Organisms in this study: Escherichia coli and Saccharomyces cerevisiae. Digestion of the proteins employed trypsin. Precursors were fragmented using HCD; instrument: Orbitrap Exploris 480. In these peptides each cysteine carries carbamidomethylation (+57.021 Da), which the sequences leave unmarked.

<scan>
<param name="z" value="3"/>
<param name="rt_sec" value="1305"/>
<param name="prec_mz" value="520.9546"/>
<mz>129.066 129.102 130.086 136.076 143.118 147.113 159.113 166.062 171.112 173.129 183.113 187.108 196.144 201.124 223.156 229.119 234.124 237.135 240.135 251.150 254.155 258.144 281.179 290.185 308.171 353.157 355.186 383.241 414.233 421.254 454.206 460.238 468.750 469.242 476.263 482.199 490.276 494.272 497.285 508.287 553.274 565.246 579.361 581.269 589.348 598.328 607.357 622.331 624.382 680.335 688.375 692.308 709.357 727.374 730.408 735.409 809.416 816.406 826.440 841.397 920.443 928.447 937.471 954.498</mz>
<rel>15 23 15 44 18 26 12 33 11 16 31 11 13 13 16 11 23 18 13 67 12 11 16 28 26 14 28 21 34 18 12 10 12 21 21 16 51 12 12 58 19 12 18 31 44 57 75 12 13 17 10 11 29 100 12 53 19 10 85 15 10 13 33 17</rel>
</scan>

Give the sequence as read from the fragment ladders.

From precursor m/z 520.9546 and charge 3+, the neutral mass comes to 1559.842 Da.

y series, reading in from the C-terminus, initial value water plus a proton (19.018):
y1 147.113: +128.095 = K
y3 383.241: +236.128 = tentatively H + V, order unknown
y4 497.285: +114.044 = N
y5 598.328: +101.043 = T
y6 727.374: +129.046 = E
y7 826.440: +99.066 = V
y8 954.498: +128.058 = Q
MH+ exceeds the last y ion by 606.35, corresponding to an unresolved gap

b ladder, read from the N-terminal end, beginning with a proton (1.007):
b2 251.150: +250.143 = tentatively H + L/I, order unknown
b3 308.171: +57.021 = G
b4 421.254: +113.083 = L/I
b5 508.287: +87.033 = S
b6 607.357: +99.070 = V
b7 735.409: +128.052 = Q

Result: (250.143 Da)GLSVQVETN(236.128 Da)K, incomplete where a mass is shown. I and L are not distinguished.

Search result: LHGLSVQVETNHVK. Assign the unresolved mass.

LH weighs 250.143, for the gap of 250.143.
HV weighs 236.127, for the gap of 236.128.
The peptide's calculated mass is 1559.842 Da.

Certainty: 99%
What each peak is: y1-H2O (129.10), y1-NH3 (130.09), internal-GL-CO (143.12), y1 (147.11), internal-SV-CO (159.11), internal-GL (171.11), internal-LS-CO (173.13), internal-LS-H2O (183.11), internal-SV (187.11), internal-LS (201.12), a2 (223.16), internal-VE (229.12), internal-HV (237.14), internal-GLS-H2O (240.14), b2 (251.15), internal-GLS (258.14), b3 (308.17), internal-TNH (353.16), y6-H2O++ (355.19), y3 (383.24), internal-SVQV (414.23), b4 (421.25), y8-H2O++ (468.75), y8-NH3++ (469.24), internal-ETNH (482.20), b5-H2O (490.28), y4 (497.29), b5 (508.29), a6 (579.36), b6-H2O (589.35), y5 (598.33), b6 (607.36), y6-H2O (709.36), y6 (727.37), b7 (735.41), y7-NH3 (809.42), y7 (826.44), y8-NH3 (937.47), y8 (954.50)